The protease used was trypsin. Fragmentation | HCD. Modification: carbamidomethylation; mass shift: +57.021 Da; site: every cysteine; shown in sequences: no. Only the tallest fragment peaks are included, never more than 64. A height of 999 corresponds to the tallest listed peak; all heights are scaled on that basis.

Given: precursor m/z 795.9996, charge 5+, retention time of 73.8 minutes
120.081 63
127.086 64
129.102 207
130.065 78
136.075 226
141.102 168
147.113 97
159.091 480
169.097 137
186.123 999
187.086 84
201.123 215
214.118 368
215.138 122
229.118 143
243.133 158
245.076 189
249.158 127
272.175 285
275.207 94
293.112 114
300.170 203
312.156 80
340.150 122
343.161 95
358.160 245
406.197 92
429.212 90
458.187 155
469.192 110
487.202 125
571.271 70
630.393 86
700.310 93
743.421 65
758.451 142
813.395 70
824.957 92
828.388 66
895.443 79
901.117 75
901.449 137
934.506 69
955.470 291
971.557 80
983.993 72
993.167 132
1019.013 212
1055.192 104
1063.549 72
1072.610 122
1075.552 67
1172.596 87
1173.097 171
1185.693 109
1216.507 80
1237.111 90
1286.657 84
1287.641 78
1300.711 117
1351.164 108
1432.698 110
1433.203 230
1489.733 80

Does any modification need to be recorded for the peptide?
No, there is none to report.

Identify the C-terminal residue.
That is lysine (K).

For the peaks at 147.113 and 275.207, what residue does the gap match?
Spacing 128.094 -> lysine (K), residue mass 128.095.

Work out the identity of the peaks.
129.10 = y1-H2O; 136.08 = immonium Y; 147.11 = y1; 159.09 = immonium W; 186.12 = a2; 201.12 = internal-VE-CO; 214.12 = b2; 215.14 = internal-LT; 229.12 = internal-VE; 243.13 = internal-IE; 245.08 = internal-ED; 272.18 = internal-LW-CO; 275.21 = y2; 293.11 = internal-YE; 300.17 = internal-LW; 340.15 = internal-EDI-H2O; 343.16 = b3; 358.16 = internal-EDI; 406.20 = internal-LYE; 429.21 = internal-ELW; 458.19 = b4; 487.20 = internal-EDIE; 571.27 = b5; 630.39 = y5; 700.31 = b6; 743.42 = y13 2+; 758.45 = y6; 813.40 = b7; 824.96 = y14 2+; 901.12 = y24 3+; 901.45 = y24 3+ isotope; 955.47 = y25 3+; 971.56 = y8; 993.17 = y26 3+; 1019.01 = y18 2+; 1055.19 = y27 3+; 1072.61 = y9; 1075.55 = y19 2+; 1172.60 = y21 2+; 1173.10 = y21 2+ isotope; 1185.69 = y10; 1237.11 = y22 2+; 1286.66 = y23 2+; 1300.71 = y11; 1351.16 = y24 2+; 1432.70 = y25 2+; 1433.20 = y25 2+ isotope

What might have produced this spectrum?
1. NVEDIELWLYEVEGHLASDDYGKDLTNVQNLQKK	0.99

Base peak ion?
Peak m/z 186.123 -> a2: the first 2 residues (NV), charge 1+, minus CO.